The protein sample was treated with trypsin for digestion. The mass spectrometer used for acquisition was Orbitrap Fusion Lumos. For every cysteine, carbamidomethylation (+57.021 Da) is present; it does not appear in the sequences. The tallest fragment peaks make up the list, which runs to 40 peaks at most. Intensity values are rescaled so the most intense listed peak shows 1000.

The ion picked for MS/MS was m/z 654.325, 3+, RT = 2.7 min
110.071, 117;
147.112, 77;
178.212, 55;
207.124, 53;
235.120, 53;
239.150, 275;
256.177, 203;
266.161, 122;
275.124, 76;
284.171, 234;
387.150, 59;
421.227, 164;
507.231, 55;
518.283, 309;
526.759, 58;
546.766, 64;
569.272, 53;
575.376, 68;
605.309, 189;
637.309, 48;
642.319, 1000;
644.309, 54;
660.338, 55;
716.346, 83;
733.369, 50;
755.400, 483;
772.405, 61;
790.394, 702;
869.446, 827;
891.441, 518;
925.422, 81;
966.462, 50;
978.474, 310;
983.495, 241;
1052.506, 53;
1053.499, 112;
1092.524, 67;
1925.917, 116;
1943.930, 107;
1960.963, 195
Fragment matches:
immonium H	110.071
y1+	147.112
internal PH-CO	207.124
internal PH	235.120
b2-NH3+	239.150
b2+	256.177
y2-H2O+	266.161
internal HH	275.124
y2+	284.171
internal PSSD	387.150
y3+	421.227
y4+	518.283
b10-H2O++	526.759
y10++	546.766
y5+	605.309
b6+	642.319
y6-NH3+	716.346
y6+	733.369
b7+	755.400
y7+	790.394
b8+	869.446
y8+	891.441
b9-NH3+	966.462
y9+	978.474
b9+	983.495
b10-H2O+	1052.506
b10-NH3+	1053.499
y10+	1092.524
parent+	1960.963
Proposed sequence: VRPSSDLNNSTGQSPHHK, 0.99
Modified residues: none
Share of listed intensity explained: 90%
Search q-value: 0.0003
Neutral mass: 1959.953 Da